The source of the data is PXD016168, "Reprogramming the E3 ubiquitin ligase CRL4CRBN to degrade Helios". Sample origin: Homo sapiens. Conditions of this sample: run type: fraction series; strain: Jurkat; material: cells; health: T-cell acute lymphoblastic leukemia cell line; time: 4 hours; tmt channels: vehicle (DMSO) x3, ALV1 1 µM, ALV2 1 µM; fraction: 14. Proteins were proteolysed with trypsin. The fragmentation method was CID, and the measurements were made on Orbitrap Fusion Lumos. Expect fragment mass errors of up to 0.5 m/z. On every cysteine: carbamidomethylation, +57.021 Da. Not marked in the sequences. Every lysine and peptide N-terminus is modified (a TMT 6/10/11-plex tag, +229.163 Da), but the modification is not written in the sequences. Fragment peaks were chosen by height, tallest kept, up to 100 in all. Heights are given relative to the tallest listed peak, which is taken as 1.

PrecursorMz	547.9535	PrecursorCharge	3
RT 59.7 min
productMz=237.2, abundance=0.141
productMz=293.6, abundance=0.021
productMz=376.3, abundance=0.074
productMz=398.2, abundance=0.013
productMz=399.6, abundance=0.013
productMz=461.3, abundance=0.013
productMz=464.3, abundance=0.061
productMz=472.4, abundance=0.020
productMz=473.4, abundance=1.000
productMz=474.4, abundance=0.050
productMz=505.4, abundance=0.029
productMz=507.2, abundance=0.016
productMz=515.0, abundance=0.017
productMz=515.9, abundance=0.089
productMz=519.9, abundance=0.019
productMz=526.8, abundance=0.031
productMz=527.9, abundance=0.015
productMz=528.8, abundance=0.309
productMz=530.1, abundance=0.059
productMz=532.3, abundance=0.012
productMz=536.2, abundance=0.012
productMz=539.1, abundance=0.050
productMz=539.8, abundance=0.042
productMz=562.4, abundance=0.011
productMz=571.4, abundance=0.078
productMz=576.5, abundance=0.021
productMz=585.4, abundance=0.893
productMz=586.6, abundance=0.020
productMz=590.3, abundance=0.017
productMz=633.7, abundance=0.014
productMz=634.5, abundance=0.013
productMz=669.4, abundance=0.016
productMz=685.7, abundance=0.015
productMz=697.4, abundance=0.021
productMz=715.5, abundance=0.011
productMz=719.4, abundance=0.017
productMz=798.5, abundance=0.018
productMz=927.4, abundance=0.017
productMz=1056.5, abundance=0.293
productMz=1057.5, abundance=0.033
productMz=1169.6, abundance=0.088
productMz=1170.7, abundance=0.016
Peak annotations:
376.3,y(1) +K
473.4,y(2) +P
237.2,y(2)++
927.4,b(5)
464.3,b(5)++
1056.5,b(6) +E
528.8,b(6)++
1169.6,b(7) +I
585.4,b(7)++
576.5,b(7)-H2O++
474.4,y(2) M+1
1057.5,b(6) M+1
1170.7,b(7) M+1
Proposed sequence: EYM[Oxidation]EEEIPK, very strong
Modifications: oxidation on M3
Calculated mass: 1640.8373 Da
Mass error: +0.8 ppm
Intensity explained: 81%
Bonds covered: 4 of 8
Neutral mass: 1640.839 Da
Stretches of unproven order: E1-E5